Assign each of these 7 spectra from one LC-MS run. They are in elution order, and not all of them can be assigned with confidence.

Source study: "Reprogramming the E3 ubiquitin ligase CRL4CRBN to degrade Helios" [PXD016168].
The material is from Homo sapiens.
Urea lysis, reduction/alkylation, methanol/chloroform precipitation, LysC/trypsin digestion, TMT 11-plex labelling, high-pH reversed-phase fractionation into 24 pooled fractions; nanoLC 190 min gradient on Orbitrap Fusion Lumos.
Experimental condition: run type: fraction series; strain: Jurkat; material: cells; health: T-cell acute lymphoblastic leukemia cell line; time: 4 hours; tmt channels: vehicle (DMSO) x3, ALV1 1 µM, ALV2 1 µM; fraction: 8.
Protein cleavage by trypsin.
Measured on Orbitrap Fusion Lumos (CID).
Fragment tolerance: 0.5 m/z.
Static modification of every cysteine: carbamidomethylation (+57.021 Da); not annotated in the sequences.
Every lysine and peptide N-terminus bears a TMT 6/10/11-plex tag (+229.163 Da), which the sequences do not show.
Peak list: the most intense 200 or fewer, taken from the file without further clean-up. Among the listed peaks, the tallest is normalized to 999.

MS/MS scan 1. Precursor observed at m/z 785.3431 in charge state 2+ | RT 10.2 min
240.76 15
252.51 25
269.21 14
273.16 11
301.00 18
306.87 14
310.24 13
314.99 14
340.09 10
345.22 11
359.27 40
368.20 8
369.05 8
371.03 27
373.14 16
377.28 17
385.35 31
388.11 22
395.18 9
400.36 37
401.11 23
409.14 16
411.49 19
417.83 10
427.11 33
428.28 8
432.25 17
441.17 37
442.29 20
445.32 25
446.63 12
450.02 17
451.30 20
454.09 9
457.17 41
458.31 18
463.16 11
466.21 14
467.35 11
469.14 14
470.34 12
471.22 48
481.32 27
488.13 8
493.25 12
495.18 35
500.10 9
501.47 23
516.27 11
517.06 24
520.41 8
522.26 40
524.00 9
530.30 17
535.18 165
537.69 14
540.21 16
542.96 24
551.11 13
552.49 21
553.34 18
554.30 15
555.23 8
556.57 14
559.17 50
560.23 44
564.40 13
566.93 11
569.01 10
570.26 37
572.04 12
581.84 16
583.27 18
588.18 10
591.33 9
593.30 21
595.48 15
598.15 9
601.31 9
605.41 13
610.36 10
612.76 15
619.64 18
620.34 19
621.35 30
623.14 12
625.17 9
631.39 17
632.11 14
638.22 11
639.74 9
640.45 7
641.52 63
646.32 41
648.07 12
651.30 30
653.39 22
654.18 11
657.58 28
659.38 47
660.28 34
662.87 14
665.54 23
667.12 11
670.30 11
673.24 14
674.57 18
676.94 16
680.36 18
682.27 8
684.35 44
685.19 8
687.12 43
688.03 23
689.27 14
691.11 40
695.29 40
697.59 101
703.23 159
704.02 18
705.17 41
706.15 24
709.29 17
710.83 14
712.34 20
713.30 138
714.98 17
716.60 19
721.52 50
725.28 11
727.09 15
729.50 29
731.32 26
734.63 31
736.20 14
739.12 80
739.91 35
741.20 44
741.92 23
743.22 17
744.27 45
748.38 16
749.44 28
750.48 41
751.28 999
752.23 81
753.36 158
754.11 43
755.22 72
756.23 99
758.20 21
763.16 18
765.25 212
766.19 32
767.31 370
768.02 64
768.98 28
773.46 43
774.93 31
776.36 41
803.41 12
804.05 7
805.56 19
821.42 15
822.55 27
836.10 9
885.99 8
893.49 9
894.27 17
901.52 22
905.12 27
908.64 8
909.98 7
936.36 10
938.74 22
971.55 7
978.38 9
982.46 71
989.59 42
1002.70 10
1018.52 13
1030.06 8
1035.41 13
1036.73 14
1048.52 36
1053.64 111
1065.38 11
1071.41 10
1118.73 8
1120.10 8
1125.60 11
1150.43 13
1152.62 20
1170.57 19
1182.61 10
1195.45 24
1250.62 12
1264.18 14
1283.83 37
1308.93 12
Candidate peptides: unidentified

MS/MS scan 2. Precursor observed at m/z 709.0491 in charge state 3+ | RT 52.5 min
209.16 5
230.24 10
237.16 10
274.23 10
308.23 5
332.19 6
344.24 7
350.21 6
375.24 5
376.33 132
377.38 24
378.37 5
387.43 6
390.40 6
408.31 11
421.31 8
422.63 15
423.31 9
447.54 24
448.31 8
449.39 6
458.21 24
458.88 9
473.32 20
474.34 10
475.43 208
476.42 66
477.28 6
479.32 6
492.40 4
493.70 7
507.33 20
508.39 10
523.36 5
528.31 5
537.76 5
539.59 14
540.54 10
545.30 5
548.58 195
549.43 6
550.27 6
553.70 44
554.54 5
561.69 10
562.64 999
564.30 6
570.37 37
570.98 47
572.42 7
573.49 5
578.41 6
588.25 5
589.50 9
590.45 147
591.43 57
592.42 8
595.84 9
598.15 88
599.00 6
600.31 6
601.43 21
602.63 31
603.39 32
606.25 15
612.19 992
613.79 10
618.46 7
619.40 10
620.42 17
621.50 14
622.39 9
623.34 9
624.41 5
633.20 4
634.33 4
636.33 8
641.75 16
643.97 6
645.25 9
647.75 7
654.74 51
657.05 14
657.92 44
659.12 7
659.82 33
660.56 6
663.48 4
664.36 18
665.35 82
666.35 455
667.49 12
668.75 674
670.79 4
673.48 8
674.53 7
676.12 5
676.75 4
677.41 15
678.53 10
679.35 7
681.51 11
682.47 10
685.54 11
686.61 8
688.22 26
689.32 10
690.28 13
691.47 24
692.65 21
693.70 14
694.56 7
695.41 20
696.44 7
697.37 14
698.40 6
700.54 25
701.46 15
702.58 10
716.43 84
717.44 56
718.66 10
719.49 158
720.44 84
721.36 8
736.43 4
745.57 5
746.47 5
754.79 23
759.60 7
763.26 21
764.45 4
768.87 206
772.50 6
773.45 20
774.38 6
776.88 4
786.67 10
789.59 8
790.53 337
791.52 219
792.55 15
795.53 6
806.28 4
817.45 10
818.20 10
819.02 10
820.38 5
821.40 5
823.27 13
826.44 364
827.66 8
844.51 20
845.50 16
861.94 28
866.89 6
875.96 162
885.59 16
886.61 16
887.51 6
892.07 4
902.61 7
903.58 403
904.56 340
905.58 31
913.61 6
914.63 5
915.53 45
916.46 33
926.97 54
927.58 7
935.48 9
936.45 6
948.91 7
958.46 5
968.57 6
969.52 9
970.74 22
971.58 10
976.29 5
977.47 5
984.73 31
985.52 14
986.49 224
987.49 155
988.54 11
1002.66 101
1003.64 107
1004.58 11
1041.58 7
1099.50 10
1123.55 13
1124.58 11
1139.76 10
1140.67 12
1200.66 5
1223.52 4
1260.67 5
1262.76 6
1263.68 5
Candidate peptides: not identified

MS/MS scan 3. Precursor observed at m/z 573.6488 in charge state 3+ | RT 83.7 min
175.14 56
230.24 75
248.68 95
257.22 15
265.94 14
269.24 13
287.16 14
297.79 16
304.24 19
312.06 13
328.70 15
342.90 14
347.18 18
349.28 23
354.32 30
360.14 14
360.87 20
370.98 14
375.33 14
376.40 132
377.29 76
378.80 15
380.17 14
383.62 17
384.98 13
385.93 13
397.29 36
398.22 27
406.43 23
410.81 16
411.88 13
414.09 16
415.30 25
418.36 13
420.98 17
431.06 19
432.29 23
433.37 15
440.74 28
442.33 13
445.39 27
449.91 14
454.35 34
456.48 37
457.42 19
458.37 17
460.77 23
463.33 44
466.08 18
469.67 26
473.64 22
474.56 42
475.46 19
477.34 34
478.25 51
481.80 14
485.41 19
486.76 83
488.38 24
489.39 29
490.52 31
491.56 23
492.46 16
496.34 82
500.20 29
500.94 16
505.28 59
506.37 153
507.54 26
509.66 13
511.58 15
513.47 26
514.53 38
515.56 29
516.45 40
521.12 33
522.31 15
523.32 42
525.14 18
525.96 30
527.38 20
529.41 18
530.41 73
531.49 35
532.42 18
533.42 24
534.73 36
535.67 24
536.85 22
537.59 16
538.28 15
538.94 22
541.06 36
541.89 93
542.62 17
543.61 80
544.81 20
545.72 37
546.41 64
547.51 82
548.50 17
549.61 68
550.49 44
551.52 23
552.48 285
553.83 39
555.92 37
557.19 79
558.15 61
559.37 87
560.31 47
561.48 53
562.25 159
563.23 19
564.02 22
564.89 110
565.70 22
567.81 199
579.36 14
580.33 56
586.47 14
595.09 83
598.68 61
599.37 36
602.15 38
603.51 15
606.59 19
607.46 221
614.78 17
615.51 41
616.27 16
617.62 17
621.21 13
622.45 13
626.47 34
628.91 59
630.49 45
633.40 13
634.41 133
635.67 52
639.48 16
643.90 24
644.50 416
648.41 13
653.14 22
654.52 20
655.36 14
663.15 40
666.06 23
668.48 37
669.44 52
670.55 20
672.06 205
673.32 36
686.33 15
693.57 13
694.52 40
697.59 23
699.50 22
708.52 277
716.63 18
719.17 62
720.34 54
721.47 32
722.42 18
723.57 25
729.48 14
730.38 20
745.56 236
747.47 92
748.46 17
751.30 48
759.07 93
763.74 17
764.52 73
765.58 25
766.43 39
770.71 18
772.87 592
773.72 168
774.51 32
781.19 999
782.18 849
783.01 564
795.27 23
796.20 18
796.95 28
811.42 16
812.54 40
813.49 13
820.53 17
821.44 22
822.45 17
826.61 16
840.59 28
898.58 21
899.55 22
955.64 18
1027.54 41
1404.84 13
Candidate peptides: no peptide assigned

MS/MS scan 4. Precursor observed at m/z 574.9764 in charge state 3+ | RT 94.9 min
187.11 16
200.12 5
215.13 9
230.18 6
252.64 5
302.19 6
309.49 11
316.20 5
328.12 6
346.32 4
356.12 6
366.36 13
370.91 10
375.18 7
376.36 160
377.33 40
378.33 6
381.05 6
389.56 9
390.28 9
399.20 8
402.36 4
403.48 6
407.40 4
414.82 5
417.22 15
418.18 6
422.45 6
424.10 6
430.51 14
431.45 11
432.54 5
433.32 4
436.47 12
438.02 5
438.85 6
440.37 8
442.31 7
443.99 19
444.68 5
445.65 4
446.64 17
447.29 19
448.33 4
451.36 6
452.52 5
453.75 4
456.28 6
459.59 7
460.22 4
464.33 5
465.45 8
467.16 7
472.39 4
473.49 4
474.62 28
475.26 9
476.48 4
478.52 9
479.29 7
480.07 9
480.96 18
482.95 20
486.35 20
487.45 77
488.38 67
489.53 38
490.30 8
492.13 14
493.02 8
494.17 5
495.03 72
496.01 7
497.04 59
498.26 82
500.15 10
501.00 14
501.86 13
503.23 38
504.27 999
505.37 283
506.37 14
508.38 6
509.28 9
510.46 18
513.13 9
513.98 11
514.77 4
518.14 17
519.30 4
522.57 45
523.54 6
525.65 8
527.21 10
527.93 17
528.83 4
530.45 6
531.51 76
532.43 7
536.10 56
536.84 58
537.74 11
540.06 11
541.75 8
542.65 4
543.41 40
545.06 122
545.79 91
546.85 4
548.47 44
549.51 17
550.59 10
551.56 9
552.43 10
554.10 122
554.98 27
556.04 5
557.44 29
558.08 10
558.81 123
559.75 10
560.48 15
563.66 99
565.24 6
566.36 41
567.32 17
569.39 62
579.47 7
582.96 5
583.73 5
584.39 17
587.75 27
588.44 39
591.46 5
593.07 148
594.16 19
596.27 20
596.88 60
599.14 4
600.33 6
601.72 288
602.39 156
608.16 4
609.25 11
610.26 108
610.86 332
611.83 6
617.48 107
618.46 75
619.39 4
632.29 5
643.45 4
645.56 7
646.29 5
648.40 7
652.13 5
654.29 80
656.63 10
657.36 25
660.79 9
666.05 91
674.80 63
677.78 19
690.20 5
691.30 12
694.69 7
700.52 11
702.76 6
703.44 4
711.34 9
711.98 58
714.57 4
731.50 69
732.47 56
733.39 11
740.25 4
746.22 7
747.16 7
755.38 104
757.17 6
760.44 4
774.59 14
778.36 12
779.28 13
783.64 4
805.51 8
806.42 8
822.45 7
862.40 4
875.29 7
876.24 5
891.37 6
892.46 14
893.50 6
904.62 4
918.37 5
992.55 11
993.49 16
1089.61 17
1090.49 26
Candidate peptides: unknown

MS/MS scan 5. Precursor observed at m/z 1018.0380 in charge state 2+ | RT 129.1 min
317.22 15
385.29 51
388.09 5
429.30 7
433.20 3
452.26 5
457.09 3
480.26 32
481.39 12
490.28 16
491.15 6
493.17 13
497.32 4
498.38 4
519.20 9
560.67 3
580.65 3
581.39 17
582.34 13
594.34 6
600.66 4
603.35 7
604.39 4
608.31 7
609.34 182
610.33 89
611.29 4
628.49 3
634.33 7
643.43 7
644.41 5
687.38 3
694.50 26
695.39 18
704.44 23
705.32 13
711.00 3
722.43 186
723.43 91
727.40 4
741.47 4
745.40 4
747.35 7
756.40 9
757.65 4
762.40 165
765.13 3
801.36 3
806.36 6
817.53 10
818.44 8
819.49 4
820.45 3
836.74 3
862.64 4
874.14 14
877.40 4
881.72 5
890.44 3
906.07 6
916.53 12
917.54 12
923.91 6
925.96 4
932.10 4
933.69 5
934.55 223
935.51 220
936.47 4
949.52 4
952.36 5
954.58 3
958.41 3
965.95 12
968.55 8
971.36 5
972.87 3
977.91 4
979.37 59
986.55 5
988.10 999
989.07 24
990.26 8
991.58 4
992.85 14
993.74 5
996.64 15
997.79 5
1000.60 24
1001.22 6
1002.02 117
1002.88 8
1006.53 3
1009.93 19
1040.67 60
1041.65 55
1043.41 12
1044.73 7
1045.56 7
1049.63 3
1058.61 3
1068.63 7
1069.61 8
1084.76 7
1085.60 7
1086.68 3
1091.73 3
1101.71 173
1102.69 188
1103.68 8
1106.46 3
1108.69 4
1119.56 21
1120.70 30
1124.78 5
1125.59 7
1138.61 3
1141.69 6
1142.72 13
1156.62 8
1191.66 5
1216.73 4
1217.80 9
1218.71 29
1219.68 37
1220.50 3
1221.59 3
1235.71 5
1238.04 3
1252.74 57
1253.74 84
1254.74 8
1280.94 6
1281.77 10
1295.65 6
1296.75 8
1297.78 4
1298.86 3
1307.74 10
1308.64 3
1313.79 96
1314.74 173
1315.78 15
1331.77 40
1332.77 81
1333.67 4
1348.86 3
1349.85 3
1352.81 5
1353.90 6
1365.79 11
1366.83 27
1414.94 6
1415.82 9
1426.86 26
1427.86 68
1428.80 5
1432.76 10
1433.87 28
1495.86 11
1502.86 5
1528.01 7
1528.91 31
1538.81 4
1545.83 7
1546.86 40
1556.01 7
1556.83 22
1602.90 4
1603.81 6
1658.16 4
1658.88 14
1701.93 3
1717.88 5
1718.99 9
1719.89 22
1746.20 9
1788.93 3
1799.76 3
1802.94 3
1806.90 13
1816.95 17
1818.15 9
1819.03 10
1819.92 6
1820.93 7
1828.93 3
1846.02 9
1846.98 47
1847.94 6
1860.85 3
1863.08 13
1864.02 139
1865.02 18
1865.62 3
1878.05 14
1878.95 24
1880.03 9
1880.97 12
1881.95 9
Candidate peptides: unassigned

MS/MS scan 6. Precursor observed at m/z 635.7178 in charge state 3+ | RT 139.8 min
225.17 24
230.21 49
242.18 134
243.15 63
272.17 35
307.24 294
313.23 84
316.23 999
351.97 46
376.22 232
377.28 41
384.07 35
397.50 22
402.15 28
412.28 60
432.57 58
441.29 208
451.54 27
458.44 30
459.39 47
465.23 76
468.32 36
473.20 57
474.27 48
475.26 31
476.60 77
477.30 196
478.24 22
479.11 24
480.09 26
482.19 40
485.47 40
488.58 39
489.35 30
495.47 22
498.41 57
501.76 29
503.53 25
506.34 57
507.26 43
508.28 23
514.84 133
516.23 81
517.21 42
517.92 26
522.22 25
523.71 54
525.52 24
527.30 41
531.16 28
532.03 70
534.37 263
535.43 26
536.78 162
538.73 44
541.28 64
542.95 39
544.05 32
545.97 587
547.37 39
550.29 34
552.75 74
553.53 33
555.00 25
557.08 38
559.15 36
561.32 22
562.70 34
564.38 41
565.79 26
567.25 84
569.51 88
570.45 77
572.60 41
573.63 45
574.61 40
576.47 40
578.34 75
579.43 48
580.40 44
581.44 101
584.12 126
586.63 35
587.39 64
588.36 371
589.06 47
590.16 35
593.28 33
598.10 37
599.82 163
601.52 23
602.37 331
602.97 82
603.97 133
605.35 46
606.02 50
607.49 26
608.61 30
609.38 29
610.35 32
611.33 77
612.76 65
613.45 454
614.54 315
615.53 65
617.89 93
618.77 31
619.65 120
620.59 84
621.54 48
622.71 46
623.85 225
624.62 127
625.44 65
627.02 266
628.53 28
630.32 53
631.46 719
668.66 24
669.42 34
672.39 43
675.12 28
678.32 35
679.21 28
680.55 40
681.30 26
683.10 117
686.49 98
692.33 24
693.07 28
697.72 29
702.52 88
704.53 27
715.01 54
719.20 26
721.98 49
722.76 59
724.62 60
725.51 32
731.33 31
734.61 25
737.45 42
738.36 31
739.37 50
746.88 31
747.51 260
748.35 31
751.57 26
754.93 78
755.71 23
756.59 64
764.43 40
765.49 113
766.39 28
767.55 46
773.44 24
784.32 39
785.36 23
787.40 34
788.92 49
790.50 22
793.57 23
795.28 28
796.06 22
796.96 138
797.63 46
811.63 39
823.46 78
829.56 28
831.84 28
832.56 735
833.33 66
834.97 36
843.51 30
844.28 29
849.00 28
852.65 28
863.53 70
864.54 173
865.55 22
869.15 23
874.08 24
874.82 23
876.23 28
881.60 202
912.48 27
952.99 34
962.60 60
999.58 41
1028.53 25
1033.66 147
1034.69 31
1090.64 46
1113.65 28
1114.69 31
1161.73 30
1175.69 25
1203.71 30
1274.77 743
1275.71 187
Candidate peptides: unknown

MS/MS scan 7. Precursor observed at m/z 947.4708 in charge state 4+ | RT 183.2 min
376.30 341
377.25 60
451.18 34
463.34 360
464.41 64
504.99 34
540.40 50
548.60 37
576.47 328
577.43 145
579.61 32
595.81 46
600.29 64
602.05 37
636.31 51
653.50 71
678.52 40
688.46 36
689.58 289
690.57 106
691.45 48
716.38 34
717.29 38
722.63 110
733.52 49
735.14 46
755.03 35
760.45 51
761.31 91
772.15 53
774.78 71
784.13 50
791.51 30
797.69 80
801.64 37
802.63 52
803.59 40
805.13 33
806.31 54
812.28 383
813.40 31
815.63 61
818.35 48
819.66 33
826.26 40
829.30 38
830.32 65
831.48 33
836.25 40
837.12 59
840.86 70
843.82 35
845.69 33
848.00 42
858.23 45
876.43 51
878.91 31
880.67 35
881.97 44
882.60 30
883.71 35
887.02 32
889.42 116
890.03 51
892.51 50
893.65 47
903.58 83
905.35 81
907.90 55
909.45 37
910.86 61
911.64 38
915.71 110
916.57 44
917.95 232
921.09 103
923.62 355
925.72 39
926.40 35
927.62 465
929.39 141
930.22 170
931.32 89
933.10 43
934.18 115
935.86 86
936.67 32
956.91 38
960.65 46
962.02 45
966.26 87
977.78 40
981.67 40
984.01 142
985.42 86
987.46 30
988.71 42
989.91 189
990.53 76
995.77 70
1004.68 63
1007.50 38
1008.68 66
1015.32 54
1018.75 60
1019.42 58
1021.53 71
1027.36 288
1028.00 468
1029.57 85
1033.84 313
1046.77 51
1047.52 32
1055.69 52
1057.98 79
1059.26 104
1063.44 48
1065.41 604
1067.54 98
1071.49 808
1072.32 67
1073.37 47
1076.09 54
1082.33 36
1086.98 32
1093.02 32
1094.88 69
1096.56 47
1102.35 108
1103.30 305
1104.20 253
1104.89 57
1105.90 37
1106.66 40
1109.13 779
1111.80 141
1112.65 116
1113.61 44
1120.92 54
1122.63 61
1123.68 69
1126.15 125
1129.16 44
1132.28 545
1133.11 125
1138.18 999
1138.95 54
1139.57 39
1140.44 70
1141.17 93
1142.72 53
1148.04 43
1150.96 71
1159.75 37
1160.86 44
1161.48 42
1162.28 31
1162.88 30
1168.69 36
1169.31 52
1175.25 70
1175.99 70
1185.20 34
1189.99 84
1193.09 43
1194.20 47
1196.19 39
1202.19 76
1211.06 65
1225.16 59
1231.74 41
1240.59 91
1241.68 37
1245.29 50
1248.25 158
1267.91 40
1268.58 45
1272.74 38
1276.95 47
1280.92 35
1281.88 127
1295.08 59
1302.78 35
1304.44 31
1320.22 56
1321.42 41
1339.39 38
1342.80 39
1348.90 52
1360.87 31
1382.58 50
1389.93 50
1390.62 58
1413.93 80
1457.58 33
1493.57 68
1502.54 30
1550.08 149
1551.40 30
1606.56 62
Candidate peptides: no reliable match